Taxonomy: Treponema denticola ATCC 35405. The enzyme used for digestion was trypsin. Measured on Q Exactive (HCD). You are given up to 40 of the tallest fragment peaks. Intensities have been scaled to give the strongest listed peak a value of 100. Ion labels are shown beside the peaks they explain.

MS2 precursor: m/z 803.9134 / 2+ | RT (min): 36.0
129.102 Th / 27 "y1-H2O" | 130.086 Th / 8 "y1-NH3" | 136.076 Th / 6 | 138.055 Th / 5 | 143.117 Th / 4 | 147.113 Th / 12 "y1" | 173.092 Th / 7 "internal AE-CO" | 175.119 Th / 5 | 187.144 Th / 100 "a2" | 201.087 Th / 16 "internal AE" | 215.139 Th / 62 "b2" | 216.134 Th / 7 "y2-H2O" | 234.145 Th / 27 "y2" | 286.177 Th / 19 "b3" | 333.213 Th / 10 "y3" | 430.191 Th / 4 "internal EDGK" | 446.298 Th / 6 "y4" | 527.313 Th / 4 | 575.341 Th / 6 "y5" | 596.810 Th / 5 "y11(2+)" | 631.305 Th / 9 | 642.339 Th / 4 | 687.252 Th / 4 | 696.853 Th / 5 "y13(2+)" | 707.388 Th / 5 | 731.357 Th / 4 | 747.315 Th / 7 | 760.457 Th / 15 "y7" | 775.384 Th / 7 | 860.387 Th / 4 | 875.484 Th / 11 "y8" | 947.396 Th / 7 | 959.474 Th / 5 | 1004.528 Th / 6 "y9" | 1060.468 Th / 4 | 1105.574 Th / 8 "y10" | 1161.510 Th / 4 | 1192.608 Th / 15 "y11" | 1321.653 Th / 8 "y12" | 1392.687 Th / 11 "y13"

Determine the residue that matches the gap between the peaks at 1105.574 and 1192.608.
The step is 87.034; serine (S) has residue mass 87.032 and matches it.

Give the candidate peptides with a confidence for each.
1. TLAESTEDGKEIVSK: 99%

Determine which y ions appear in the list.
y1, y2, y3, y4, y5, y7, y8, y9, y10, y11, y12 and y13.

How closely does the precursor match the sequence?
Theoretical m/z 803.9121; mass error +1.6 ppm.

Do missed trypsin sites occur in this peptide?
Uncut after K10; total 1.

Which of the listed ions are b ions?
b2 and b3.